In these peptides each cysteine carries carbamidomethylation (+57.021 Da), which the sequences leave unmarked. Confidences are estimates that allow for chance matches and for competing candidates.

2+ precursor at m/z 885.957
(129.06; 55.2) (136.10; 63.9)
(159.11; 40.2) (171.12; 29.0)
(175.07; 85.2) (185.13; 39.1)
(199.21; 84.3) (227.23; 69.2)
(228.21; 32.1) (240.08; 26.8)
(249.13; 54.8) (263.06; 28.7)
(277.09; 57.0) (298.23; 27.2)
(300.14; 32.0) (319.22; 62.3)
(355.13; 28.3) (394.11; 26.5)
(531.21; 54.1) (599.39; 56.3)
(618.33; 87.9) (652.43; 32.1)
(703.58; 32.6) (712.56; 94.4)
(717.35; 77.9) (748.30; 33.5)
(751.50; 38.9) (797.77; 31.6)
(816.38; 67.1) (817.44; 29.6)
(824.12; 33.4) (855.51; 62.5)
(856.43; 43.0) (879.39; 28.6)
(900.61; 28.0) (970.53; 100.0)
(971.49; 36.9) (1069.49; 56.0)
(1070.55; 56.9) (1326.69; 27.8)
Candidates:
* YLAPEKVDGYLEFAR (99%)
PTMs: none; Chemical formula: C83H123N19O24; Monoisotopic mass: 1769.8988 Da; Share of listed intensity explained: 36%; Backbone bonds with an ion: 8 of 14; Order not fixed by the main ion series: Y1-L2, G9-A14
Peak annotations:
175.07 y1
855.51 y7
970.53 y8
1069.49 y9
599.39 y10++
1326.69 y11
712.56 y12++
748.30 y13++
277.09 b2
249.13 a2
856.43 y7 isotope
971.49 y8 isotope

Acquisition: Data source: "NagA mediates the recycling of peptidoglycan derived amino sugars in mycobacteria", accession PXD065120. Material from Mycolicibacterium smegmatis was analysed. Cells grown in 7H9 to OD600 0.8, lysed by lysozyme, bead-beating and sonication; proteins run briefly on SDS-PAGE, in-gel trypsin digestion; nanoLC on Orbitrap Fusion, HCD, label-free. Sample details: material: whole cells; medium: Middlebrook 7H9; time: mid-exponential phase (OD600 0.8); genotype: nagA deletion mutant. The protein sample was treated with trypsin for digestion. Run on Orbitrap Fusion. Fragment tolerance: 0.5 m/z.